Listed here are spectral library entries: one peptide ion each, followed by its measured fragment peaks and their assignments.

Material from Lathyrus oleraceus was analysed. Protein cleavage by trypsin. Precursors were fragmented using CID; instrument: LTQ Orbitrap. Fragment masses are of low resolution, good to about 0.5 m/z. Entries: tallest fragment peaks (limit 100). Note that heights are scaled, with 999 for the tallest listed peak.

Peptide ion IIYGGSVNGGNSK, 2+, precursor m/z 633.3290
199.21 65 a_2
221.11 20
227.07 80 b_2
234.17 18
279.12 23
345.20 40
377.28 13
390.16 29 b_3
391.34 14
419.28 14
432.31 16
447.23 25 b_4
462.19 71 y_5
463.20 13 y_5 13C
476.36 16
484.54 13
492.47 23
493.42 49
500.58 69
501.36 27
502.47 20
504.12 42
509.30 21
511.49 136 y_11-H2O++
520.39 999 y_11++
528.68 17
541.40 22
545.30 13
546.21 13
550.75 33
559.27 17
561.27 15
566.53 20
569.45 13
573.39 30
575.07 51
576.32 204 y_6
577.33 40 y_6 13C
583.73 148
584.55 50
588.55 20
591.34 22 b_6
592.48 18
594.64 18
598.52 15
600.62 26
601.66 16
602.58 13
604.54 22
605.65 24
607.00 34
608.22 22
610.53 39
611.52 39
613.01 16
614.48 77
615.54 114
616.46 53
617.54 32
618.61 20
620.47 37
621.53 53
623.60 199
624.55 228 precursor-H2O++
672.50 31
675.33 97 y_7
676.31 21 y_7 13C
690.40 40 b_7
691.27 17 b_7 13C
704.03 26
734.43 18
735.39 21
744.38 20 y_8-H2O
762.34 85 y_8
763.33 26 y_8 13C
786.22 20
790.38 62
791.46 19
795.46 17
802.36 19
804.37 29 b_8
819.36 163 y_9
820.45 31 y_9 13C
823.32 16
849.82 13
858.39 16
876.40 260 y_10
877.47 82 y_10 13C
889.58 41
890.59 13
891.49 14
1021.49 39 y_11-H2O
1022.41 54 y_11-NH3
1023.41 19 y_11-NH3 13C
1032.52 25 b_11
1039.39 705 y_11
1040.43 223 y_11 13C
1069.46 21
1119.57 17
1166.43 24
How sure: very high